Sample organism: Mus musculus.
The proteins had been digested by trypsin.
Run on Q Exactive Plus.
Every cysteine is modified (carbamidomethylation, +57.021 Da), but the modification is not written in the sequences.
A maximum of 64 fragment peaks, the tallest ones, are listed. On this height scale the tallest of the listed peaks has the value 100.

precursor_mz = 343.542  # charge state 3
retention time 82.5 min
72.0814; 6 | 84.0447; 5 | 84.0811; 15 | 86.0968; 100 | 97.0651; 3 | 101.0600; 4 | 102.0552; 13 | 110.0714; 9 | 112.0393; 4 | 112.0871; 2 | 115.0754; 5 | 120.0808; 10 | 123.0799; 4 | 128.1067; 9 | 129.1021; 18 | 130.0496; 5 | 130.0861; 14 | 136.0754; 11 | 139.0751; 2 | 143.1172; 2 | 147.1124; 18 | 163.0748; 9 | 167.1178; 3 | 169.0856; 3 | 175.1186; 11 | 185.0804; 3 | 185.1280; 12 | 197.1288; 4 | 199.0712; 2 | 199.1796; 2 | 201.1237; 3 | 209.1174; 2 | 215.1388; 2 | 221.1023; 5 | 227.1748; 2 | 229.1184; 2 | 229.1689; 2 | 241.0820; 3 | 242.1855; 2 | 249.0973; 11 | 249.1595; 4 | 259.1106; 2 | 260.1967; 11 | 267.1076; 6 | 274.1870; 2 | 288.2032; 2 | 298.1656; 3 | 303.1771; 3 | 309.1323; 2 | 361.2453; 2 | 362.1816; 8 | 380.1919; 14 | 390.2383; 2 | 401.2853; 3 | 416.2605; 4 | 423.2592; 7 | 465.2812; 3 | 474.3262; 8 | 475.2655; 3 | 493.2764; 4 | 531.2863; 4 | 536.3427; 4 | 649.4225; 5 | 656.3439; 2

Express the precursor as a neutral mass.
Using (m/z − 1.00728) × 3, the mass is 1027.604 Da.

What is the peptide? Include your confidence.
LEHLIYLK (firm)

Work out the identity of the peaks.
{"imm(E-18)": 84.0447, "imm(K-17)": 84.0811, "imm(L/I)": 86.0968, "imm(E)": 102.0552, "imm(H)": 110.0714, "y1-18": 129.1021, "y1-17": 130.0861, "imm(Y)": 136.0754, "y1": 147.1124, "LI-28 internal": 199.1796, "a2": 215.1388, "LI internal": 227.1748, "y2-18": 242.1855, "EH-18 internal": 249.0973, "y2": 260.1967, "EH internal": 267.1076, "b3-18": 362.1816, "b3": 380.1919, "LIY internal": 390.2383, "y3": 423.2592, "a4": 465.2812, "b4-18": 475.2655, "b4": 493.2764, "y4": 536.3427, "y5": 649.4225}

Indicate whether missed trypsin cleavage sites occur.
Zero missed sites.

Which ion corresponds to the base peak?
At m/z 86.0968: imm(L/I), corresponding to the immonium ion of leucine or isoleucine.

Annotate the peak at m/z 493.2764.
That's b4 at m/z 493.2764, in other words the first 4 residues (LEHL), charge 1+.